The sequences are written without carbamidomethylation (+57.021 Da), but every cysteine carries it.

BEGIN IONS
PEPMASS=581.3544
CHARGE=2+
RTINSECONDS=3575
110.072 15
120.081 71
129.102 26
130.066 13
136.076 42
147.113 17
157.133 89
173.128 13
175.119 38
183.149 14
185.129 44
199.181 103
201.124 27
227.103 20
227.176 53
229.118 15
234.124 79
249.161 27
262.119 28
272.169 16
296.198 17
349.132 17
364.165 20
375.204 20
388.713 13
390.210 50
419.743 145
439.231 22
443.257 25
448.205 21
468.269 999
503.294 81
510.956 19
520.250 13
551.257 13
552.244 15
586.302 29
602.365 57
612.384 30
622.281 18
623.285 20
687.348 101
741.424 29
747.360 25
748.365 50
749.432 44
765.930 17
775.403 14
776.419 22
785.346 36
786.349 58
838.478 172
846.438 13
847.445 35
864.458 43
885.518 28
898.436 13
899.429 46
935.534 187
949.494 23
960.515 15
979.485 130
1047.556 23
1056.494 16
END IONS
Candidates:
#1 ILPPEVQLPR [99%]
PTMs: none; Elemental formula: C54H92N14O14; Backbone bonds with an ion: 6 of 9; Measured neutral mass: 1160.694 Da
Fragment assignments: {"175.119": "y(1)", "199.181": "a(2)", "201.124": "internal EV-CO", "227.103": "internal PE", "227.176": "b(2)", "229.118": "internal EV", "272.169": "y(2)", "419.743": "y(7)++", "468.269": "y(8)++", "612.384": "y(5)", "741.424": "y(6)", "838.478": "y(7)", "935.534": "y(8)"}
Probably co-isolated: ALDDFVLGSAR [z=2] - b(2) 185.129, y(4) 390.210, y(5) 503.294, y(6) 602.365, y(7) 749.432, y(8) 864.458, y(9) 979.485

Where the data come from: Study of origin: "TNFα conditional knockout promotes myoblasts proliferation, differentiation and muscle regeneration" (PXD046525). Source species: Mus musculus. Experimental condition: material: primary myoblasts; genotype: floxed control (Tnf flox); time: 2 days differentiation; extract: nuclear protein fraction. Enzyme: trypsin. Instrument: Orbitrap Exploris 480; fragmentation: HCD.